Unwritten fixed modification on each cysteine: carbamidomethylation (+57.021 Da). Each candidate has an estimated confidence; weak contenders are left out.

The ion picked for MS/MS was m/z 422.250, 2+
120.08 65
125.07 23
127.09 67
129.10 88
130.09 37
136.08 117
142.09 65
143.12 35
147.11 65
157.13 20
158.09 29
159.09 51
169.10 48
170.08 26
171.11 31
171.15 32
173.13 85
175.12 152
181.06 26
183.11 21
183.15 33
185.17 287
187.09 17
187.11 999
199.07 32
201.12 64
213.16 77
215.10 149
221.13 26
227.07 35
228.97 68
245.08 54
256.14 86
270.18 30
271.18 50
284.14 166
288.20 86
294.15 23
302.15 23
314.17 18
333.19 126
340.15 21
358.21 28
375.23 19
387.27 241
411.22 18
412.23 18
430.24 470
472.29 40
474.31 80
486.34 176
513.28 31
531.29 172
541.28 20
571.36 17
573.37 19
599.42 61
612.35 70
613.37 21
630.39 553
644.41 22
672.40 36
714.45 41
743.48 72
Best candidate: EDLVVIR
Conf.: 99%
Modifications: none
Calculated mass: 842.4862 Da
Intensity explained: 16%
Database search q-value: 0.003
Peak identities: 158.09 = y1-NH3, 175.12 = y1, 227.07 = b2-H2O, 245.08 = b2, 271.18 = y2-NH3, 288.20 = y2, 340.15 = b3-H2O, 387.27 = y3, 486.34 = y4, 599.42 = y5, 714.45 = y6

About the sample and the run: Recorded for this sample: organism: Metallosphaera javensis; material: whole cells; treatment: none (host monoculture). Digestion enzyme: trypsin. Note that the data were acquired on Orbitrap Exploris 480 with HCD fragmentation.